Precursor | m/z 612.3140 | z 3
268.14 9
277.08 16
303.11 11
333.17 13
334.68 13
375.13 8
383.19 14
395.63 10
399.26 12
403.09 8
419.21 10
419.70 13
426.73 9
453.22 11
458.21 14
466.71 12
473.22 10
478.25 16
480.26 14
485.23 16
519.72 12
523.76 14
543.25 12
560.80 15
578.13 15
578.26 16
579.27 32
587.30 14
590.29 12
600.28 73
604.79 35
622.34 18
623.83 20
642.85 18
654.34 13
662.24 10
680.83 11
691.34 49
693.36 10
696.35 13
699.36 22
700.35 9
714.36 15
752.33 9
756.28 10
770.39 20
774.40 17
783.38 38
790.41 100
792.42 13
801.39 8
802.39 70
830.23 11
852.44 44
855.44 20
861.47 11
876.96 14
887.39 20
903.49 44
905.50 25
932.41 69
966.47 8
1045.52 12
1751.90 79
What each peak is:
- y7, 790.41
- b8, 932.41
- y6, 691.34
- y8, 903.49
- b7-H2O, 783.38
- y5, 578.26
- b6, 714.36
- b8-NH3++, 458.21
- b6-H2O, 696.35
- b8++, 466.71
- b9, 1045.52
- b7, 801.39
Candidate peptides:
1) QRAETQSMIVLMNGEK, 90%
Monoisotopic mass: 1833.9077 Da; Precursor mass error: +6.8 ppm; Intensity explained: 29%; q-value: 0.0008; Neutral mass: 1833.920 Da

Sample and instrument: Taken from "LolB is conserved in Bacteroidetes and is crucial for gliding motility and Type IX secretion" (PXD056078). The sample was prepared from Flavobacterium johnsoniae. The peptides result from digestion with trypsin. Analysis was carried out on timsTOF Pro.